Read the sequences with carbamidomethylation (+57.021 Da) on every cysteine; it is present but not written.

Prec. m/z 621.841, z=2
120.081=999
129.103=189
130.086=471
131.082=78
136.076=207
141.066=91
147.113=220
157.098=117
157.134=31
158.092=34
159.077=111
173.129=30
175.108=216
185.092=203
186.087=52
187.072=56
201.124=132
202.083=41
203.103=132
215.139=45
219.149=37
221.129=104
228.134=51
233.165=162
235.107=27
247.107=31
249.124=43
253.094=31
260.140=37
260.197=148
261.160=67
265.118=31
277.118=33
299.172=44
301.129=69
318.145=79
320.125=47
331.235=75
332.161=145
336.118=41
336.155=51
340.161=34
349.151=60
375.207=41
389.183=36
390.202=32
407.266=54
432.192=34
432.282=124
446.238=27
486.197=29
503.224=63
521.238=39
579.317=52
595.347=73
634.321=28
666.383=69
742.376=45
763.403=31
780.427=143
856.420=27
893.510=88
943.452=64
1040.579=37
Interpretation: TTFLNAYTAIK (0.99)
Mods: none; Elemental formula: C58H91N13O17; Cleavages seen: 9 of 10; Source protein: Na(+)-translocating NADH-quinone reductase, C subunit (nqrC, Q73PG3); Observed mass: 1241.667 Da
Ion assignments:
  147.113 y(1)+
  260.197 y(2)+
  331.235 y(3)+
  432.282 y(4)+
  595.347 y(5)+
  666.383 y(6)+
  780.427 y(7)+
  893.510 y(8)+
  1040.579 y(9)+
  203.103 b(2)+
  129.103 y(1)-H2O+
  130.086 y(1)-NH3+
  763.403 y(7)-NH3+
  185.092 b(2)-H2O+
  332.161 b(3)-H2O+
  175.108 a(2)+
  158.092 int(NA-CO)
  186.087 int(NA)
  221.129 int(TF-CO)
  228.134 int(LN)
  233.165 int(FL-CO)
  235.107 int(AY)
  247.107 int(YT-H2O)
  249.124 int(TF)
  261.160 int(FL)
  265.118 int(YT)
  299.172 int(LNA)
  318.145 int(AYT-H2O)
  336.155 int(AYT)
  349.151 int(NAY)
  446.238 int(FLNA)
  120.081 F immonium
  136.076 Y immonium

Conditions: The analysed material came from Treponema denticola ATCC 35405. Sample conditions: strain: ATCC 35405. Proteolysis: trypsin. Run on Q Exactive, fragmented with HCD.